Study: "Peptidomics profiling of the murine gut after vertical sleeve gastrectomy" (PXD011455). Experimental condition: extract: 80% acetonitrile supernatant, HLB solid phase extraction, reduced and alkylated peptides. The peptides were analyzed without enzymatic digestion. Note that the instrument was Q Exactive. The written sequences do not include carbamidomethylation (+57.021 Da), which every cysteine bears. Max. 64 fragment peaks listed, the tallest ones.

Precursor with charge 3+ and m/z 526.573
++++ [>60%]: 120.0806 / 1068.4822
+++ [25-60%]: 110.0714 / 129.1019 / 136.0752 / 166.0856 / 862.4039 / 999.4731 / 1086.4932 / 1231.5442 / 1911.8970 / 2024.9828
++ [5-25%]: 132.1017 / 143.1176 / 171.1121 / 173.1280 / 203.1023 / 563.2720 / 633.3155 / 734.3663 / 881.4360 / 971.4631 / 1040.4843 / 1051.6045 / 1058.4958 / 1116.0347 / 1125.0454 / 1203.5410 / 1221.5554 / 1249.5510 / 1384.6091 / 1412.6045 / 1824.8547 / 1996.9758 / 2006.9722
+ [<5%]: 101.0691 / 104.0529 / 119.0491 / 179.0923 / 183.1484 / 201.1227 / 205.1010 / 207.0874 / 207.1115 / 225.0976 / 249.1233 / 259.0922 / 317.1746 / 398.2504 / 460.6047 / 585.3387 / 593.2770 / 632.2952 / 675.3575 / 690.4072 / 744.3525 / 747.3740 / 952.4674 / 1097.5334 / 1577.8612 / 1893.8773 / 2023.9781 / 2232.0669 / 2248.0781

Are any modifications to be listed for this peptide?
No, there is none to report.

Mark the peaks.
166.0856 -> y(1) +F, 398.2504 -> b(3) +RLQ, 747.3740 -> b(6) +EGY, 862.4039 -> b(7) +D, 999.4731 -> b(8) +H, 1086.4932 -> b(9) +S, 1249.5510 -> b(10) +Y, 1412.6045 -> b(11) +Y, 1068.4822 -> b(9)-H2O, 1231.5442 -> b(10)-H2O, 971.4631 -> a(8), 1058.4958 -> a(9), 1221.5554 -> a(10), 207.0874 -> internal HS-H2O, 225.0976 -> internal HS, 101.0691 -> immonium Q, 110.0714 -> immonium H, 120.0806 -> immonium F, 136.0752 -> immonium Y

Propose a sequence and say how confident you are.
RLQEGYDHSYYF 0.99

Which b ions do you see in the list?
b3, b6, b7, b8, b9, b10 and b11.

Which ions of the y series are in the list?
y1.

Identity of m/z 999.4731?
What appears at m/z 999.4731 is b(8), namely the first 8 residues (RLQEGYDH), charge 1+.

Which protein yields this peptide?
S-formylglutathione hydrolase (Esd, Q9R0P3), residues 253 to 264.